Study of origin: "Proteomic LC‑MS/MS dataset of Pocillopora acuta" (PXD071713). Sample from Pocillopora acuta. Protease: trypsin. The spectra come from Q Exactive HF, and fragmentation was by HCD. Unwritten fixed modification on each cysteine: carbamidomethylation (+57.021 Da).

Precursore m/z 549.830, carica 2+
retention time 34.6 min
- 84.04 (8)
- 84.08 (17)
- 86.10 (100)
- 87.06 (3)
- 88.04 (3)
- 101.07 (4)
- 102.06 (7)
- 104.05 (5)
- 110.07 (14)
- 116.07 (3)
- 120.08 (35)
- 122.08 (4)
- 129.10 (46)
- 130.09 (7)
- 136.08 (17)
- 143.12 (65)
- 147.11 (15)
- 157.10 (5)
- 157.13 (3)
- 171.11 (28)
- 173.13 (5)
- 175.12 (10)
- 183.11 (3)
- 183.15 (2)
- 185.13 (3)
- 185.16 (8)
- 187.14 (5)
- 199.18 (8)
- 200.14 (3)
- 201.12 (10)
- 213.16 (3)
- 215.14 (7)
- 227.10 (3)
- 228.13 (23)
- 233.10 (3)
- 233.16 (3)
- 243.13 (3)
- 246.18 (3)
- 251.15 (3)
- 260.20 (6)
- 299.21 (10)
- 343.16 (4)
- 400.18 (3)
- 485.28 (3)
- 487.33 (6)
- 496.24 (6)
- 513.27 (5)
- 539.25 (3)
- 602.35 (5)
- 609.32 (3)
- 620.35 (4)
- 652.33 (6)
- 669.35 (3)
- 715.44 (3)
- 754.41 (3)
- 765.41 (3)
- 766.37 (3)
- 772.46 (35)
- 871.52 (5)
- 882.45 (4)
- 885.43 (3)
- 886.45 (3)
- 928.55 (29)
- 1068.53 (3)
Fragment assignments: y1 +K at 147.11; y2 +I at 260.20; y4 +NL at 487.33; y5 +D at 602.35; y7 +GI at 772.46; y8 +V at 871.52; y9 +G at 928.55; b2 +AV at 171.11; b3 +G at 228.13; y1-18 at 129.10; y1-17 at 130.09; a2 at 143.12; a3 at 200.14; int(VG) at 157.10; int(IDN) at 343.16; int(GIDN) at 400.18; imm(K-17) at 84.08; imm(L/I) at 86.10; imm(N) at 87.06; imm(D) at 88.04
Sequence: AVGVGIDNLIK (99%)
PTMs: none | Cleavages seen: 7 of 10 | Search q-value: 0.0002 | Order not fixed by the main ion series: A1-V2, G5-I6, N8-L9